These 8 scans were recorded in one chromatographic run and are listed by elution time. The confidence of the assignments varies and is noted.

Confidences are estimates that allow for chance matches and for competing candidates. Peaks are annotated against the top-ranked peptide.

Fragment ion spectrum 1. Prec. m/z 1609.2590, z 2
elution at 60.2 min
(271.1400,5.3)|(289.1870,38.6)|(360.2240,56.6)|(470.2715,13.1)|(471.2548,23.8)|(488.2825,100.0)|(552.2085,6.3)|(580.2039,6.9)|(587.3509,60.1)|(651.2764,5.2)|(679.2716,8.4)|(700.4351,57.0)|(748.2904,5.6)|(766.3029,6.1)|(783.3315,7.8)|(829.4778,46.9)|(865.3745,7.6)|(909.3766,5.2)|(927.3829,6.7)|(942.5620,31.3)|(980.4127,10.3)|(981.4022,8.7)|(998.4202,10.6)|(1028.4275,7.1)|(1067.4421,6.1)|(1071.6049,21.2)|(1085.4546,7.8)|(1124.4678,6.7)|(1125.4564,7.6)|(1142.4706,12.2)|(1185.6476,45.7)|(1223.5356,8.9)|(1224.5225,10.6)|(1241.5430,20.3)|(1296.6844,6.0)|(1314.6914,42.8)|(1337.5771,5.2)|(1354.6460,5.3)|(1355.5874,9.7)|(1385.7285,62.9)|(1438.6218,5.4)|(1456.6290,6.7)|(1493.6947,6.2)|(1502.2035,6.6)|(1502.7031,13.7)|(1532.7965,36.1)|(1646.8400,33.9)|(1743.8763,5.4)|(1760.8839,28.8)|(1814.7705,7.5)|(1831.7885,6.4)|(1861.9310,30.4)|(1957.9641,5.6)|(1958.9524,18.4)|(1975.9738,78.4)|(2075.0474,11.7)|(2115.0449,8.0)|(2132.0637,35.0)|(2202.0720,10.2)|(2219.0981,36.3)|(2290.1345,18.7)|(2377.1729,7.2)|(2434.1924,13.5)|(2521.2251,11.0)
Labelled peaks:
y3 289.1870
y4 360.2240
y5 488.2825
y6 587.3509
y7 700.4351
y8 829.4778
y9 942.5620
y10 1071.6049
y11 1185.6476
y12 1314.6914
y13 1385.7285
y14 1532.7965
y15 1646.8400
y16 1760.8839
y17 1861.9310
y18 1975.9738
y19 2075.0474
y20 2132.0637
y21 2219.0981
y22 2290.1345
y23 2377.1729
y24 2434.1924
y25 2521.2251
y29 2+ 1502.2035
b7 783.3315
b9 927.3829
b10 998.4202
b11 1085.4546
b12 1142.4706
b13 1241.5430
b14 1355.5874
b15 1456.6290
b18 1831.7885
y5-NH3 471.2548
y12-H2O 1296.6844
y18-H2O 1957.9641
y18-NH3 1958.9524
y20-NH3 2115.0449
y21-NH3 2202.0720
y27-NH3 2+ 1354.6460
y29-NH3 2+ 1493.6947
b6-NH3 679.2716
b7-NH3 766.3029
b9-H2O 909.3766
b10-H2O 980.4127
b10-NH3 981.4022
b11-H2O 1067.4421
b12-H2O 1124.4678
b12-NH3 1125.4564
b13-H2O 1223.5356
b13-NH3 1224.5225
b14-H2O 1337.5771
b15-H2O 1438.6218
b18-NH3 1814.7705
internal GVN 271.1400
y29 2+ isotope 1502.7031
Call: VNYN[+0.9840]GFSGSASGVNTNNFAENELELVQAAAK isolated at M+1 [80%] or VN[+0.9840]YNGFSGSASGVNTNNFAENELELVQAAAK isolated at M+1 [10%]
From protein: Photosystem I reaction center subunit IV (psaE, P12975); Protein positions: 44-74; Protein's organism: Synechocystis sp.; Measured neutral mass: 3216.503 Da (M+1 peak)

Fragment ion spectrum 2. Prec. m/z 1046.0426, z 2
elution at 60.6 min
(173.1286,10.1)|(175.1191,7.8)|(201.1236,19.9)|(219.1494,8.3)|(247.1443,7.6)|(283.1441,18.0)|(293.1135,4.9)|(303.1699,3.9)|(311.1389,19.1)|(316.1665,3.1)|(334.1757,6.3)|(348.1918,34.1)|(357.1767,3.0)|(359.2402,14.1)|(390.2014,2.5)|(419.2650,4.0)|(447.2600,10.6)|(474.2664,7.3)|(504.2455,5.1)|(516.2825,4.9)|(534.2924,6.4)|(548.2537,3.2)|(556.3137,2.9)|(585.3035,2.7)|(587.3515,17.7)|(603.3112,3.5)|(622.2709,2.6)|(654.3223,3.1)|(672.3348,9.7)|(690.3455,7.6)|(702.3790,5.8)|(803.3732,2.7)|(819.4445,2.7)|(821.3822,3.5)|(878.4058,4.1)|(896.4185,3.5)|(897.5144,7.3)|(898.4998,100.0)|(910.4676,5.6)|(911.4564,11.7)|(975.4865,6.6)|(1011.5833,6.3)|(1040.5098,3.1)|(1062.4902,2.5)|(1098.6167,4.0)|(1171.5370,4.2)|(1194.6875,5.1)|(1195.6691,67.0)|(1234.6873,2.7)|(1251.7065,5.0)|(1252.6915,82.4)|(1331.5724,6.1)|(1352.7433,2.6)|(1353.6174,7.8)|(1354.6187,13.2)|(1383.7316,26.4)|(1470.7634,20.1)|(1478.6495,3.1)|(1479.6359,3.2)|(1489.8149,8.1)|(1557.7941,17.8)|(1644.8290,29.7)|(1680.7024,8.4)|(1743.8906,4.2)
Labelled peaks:
y1 175.1191
y3 359.2402
y4 474.2664
y5 587.3515
y6 702.3790
y8 898.4998
y9 1011.5833
y10 1098.6167
y11 1195.6691
y12 1252.6915
y13 1383.7316
y14 1470.7634
y15 1557.7941
y16 1644.8290
y17 1743.8906
b2 201.1236
b3 348.1918
b4 447.2600
b5 534.2924
b9 896.4185
y12-H2O 1234.6873
b5-H2O 516.2825
b6-H2O 603.3112
b7-H2O 690.3455
b8-H2O 821.3822
b9-H2O 878.4058
b11-H2O 1062.4902
a2 173.1286
a4 419.2650
internal VF-CO 219.1494
internal VF 247.1443
internal FVS-H2O 316.1665
internal FVS 334.1757
Call: TVFVSSSMGPSIPVDIN[+0.9840]ALR [99%]
Elemental formula: C92H151N23O30S; Share of listed intensity explained: 75%; From protein: Large ribosomal subunit protein uL1 (rplA, P36236); Protein positions: 212-231; Protein's organism: Synechocystis sp.; Measured neutral mass: 2090.071 Da; Stretches of unproven order: T1-V2, P13-V14, A18-L19

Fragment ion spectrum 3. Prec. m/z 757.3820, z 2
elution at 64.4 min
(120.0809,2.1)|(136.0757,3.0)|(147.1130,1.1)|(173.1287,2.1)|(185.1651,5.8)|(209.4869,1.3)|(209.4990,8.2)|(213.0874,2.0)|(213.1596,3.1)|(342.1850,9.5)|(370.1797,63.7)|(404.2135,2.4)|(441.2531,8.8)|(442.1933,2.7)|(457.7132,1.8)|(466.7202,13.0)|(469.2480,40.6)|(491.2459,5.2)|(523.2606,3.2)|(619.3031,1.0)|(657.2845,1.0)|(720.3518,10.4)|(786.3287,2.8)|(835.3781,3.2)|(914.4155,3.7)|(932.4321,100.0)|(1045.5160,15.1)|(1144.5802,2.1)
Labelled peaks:
y1 147.1130
y3 404.2135
y4 491.2459
y5 619.3031
y6 720.3518
y7 835.3781
y8 932.4321
y8 2+ 466.7202
y9 1045.5160
y9 2+ 523.2606
y10 1144.5802
b3 370.1797
b4 469.2480
y8-H2O 914.4155
y8-H2O 2+ 457.7132
a3 342.1850
a4 441.2531
internal IV-CO 185.1651
internal PD 213.0874
internal IV 213.1596
internal PDTQ 442.1933
internal PDTQSQ 657.2845
Call: C[+39.9949]LIVIPDTQSQEK [70%] or something unlisted [30%]
Measured neutral mass: 1512.749 Da

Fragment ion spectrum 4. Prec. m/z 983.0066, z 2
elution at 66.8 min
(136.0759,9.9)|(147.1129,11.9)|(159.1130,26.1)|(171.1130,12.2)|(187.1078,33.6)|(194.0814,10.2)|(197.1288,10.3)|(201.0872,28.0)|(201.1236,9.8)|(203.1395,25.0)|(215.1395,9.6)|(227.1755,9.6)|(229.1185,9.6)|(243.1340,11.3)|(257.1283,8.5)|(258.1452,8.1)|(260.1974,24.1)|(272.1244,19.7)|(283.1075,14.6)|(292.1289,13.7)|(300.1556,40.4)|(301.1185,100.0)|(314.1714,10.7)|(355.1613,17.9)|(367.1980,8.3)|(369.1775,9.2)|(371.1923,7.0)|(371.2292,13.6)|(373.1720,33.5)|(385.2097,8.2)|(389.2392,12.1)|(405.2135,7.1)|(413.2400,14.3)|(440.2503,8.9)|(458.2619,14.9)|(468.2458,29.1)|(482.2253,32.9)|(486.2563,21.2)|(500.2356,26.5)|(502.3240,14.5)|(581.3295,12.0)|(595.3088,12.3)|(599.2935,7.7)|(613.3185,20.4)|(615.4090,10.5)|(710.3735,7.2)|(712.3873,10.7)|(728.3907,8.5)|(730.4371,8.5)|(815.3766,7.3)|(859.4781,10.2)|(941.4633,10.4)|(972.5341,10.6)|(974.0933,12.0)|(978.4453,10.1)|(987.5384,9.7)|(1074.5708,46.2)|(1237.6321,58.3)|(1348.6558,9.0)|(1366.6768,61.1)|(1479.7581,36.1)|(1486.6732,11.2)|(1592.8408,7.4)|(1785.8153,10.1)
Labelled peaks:
y1 147.1129
y2 260.1974
y3 389.2392
y4 502.3240
y5 615.4090
y6 730.4371
y7 859.4781
y8 987.5384
y9 1074.5708
y10 1237.6321
y11 1366.6768
y12 1479.7581
y13 1592.8408
b2 187.1078
b3 258.1452
b4 373.1720
b5 486.2563
y3-H2O 371.2292
y11-H2O 1348.6558
b4-H2O 355.1613
b5-H2O 468.2458
b6-H2O 581.3295
b7-H2O 710.3735
a2 159.1130
a5 458.2619
internal VA 171.1130
internal DL-CO 201.1236
internal LE-CO 215.1395
internal LL 227.1755
internal DL 229.1185
internal LE 243.1340
internal ADL 300.1556
internal ADLL 413.2400
imm(Y) 136.0759
Call: SVADLLEYSQEDLLEIK [99%]
Elemental formula: C87H141N19O32; Share of listed intensity explained: 58%; From protein: DNA-directed RNA polymerase subunit alpha (rpoA, P73297); Protein positions: 269-285; Protein's organism: Synechocystis sp.; Measured neutral mass: 1963.999 Da; Stretches of unproven order: S1-V2

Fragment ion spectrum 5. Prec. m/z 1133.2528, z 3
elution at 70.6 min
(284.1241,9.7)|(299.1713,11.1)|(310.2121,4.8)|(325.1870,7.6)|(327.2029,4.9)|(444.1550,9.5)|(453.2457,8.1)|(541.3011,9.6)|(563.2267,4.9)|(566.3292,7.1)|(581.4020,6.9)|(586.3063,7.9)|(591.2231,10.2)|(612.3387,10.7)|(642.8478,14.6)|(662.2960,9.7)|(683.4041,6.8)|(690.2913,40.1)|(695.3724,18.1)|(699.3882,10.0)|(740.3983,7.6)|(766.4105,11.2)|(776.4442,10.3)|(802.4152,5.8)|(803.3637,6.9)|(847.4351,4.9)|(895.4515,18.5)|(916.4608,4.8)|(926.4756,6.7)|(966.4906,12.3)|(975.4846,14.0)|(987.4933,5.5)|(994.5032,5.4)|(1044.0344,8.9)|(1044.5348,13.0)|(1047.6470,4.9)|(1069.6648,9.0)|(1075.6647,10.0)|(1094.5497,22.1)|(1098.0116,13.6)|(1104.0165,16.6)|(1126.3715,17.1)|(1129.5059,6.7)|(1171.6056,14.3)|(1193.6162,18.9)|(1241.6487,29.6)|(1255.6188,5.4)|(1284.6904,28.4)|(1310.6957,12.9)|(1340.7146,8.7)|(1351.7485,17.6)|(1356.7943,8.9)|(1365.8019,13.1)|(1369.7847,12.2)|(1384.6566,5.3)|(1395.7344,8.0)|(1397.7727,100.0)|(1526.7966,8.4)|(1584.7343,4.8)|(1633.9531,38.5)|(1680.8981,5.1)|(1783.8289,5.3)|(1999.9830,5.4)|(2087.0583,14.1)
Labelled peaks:
y12 1310.6957
y18 1999.9830
b3 299.1713
b8 975.4846
b10 1171.6056
b10 2+ 586.3063
b11 1284.6904
b11 2+ 642.8478
b12 1397.7727
b12 2+ 699.3882
b15 1680.8981
b17 2+ 994.5032
b18 2087.0583
b18 2+ 1044.0344
y3-H2O 327.2029
a12 1369.7847
internal PGE 284.1241
internal PVL 310.2121
internal QPV 325.1870
internal PGEC[+57.0215] 444.1550
internal PLNQ 453.2457
internal PLNQL 566.3292
internal PGEC[+57.0215]F 591.2231
internal PGEC[+57.0215]FV 690.2913
internal PLNQLE 695.3724
b18 2+ isotope 1044.5348
Call: GQLMFNRQPVLLPGEC[+57.0215]FVPLNQLEAEAQVV isolated at M+1 [90%]
Elemental formula: C152H242N40O44S2; Share of listed intensity explained: 49%; From protein: Ssr2554 protein (ssr2554, P73961); Protein positions: 59-88; Protein's organism: Synechocystis sp.; Measured neutral mass: 3396.737 Da (M+1 peak); Stretches of unproven order: G1-L3, M4-Q8, P9-V10, P13-E15, C16-F17, P19-V30

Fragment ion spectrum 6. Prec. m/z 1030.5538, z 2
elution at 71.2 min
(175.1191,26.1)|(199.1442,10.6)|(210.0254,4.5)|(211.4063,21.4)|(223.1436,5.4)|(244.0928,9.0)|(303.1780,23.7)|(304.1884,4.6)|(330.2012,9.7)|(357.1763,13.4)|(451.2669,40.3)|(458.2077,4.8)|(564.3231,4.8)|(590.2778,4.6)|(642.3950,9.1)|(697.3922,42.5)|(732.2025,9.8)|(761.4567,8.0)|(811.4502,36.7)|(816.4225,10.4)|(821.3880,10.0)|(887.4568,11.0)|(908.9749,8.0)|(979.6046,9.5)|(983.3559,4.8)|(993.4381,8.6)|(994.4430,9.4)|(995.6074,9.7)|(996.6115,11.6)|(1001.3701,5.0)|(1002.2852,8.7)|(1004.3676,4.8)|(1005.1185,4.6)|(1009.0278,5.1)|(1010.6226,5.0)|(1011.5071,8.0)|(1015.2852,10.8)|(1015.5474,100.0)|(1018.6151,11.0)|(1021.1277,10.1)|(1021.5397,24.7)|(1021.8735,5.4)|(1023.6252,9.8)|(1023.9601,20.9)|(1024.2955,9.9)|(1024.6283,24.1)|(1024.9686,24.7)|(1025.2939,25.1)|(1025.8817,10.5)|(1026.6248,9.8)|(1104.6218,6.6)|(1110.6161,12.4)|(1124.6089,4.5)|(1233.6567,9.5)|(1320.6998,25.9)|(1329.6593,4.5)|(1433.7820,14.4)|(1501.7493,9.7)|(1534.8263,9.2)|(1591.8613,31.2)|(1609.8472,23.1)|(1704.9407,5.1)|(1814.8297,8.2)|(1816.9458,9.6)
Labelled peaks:
y1 175.1191
y3 451.2669
y9 1011.5071
y12 2+ 697.3922
y14 2+ 811.4502
b15 1609.8472
y16-NH3 1816.9458
y16-NH3 2+ 908.9749
a2 199.1442
Call: [+26.0157]-SLPDLDRLLGTSLSDYIR [30%] or something unlisted [70%]
Measured neutral mass: 2059.093 Da

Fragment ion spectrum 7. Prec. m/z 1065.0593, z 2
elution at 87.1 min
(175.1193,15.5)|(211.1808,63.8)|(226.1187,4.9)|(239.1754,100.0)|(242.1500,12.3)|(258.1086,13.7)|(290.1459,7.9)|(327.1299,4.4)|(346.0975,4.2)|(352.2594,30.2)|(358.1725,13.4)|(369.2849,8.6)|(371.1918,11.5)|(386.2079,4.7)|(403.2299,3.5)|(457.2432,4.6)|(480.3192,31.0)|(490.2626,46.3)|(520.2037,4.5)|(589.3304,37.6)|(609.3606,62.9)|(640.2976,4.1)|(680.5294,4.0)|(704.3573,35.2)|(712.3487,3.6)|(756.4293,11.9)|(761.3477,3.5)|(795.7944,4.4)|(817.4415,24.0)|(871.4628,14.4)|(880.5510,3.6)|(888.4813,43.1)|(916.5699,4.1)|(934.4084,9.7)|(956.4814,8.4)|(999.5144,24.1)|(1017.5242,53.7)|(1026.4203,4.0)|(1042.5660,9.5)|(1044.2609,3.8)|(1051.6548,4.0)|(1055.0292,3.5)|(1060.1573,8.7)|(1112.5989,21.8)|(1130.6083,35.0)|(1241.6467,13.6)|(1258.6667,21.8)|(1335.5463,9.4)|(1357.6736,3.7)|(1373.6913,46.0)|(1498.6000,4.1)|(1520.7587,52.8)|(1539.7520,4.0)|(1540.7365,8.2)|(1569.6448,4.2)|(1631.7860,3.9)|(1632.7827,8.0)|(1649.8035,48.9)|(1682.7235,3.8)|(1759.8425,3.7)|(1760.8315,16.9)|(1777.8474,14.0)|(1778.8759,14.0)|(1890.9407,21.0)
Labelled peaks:
y1 175.1193
y2 290.1459
y3 403.2299
y4 490.2626
y5 589.3304
y6 704.3573
y7 817.4415
y8 888.4813
y9 1017.5242
y10 1130.6083
y11 1258.6667
y12 1373.6913
y13 1520.7587
y14 1649.8035
y15 1777.8474
y16 1890.9407
b2 239.1754
b3 352.2594
b4 480.3192
b5 609.3606
b6 756.4293
b7 871.4628
b8 999.5144
b9 1112.5989
b10 1241.6467
y3-NH3 386.2079
y14-H2O 1631.7860
y14-NH3 1632.7827
y15-H2O 1759.8425
y15-NH3 1760.8315
a2 211.1808
internal LQ 242.1500
internal QE 258.1086
internal LQE 371.1918
internal QEFD 520.2037
Call: [+26.0157]-VLLQEFDQLEALDVSLDR [90%]
Share of listed intensity explained: 85%; From protein: Adenylosuccinate synthetase (purA, P73290); Protein positions: 79-96; Protein's organism: Synechocystis sp.; Measured neutral mass: 2128.104 Da; Stretches of unproven order: V1-L2

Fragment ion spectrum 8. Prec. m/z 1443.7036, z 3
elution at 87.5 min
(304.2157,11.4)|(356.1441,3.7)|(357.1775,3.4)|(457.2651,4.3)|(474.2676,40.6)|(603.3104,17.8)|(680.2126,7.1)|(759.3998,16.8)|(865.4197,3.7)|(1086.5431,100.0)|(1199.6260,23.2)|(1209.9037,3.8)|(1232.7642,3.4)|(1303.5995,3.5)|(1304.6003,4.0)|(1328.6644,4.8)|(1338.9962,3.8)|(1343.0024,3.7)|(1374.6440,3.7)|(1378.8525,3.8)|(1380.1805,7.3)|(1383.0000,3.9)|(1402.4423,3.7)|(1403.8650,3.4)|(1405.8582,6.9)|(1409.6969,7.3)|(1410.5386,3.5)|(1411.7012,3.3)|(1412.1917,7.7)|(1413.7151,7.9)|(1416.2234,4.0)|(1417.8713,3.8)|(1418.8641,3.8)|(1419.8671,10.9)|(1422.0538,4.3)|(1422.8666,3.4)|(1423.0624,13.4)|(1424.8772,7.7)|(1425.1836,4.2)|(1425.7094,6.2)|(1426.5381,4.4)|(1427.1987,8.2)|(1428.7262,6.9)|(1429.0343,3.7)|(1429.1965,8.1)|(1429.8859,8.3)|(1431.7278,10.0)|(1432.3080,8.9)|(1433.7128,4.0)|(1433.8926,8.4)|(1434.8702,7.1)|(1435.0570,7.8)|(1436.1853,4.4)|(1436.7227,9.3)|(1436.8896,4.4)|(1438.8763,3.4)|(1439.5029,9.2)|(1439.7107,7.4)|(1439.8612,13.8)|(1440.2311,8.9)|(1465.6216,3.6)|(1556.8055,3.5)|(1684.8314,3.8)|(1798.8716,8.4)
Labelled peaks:
y4 474.2676
y5 603.3104
y7 759.3998
y10 1086.5431
y11 1199.6260
y12 1328.6644
y16 1798.8716
b4 457.2651
b11 1303.5995
b12 1374.6440
internal PEE 356.1441
internal DQL 357.1775
b11 isotope 1304.6003
Call: LEITPEEESQFASQLSSILDYFDQLNELPTEGVEPTTR isolated at M+3 [90%]
Elemental formula: C190H293N45O70; Share of listed intensity explained: 43%; From protein: Glutamyl-tRNA(Gln) amidotransferase subunit C (gatC, Q55450); Protein positions: 16-53; Protein's organism: Synechocystis sp.; Measured neutral mass: 4328.089 Da (M+3 peak); Stretches of unproven order: L1-T4, P5-F11, S13-F22, D23-N26, P29-E31, G32-V33, P35-R38

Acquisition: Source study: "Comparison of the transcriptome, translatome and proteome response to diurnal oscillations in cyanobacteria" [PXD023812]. The biological source of the sample is Synechocystis sp. PCC 6803 substr. GT-I. Sample details: strain: PCC 6803 substrain GT-I; material: cells; medium: BG-11; setting: turbidostat photobioreactor, artificial day-night light regime, 7% CO2. Enzyme: trypsin. Acquired on Q Exactive HF with HCD.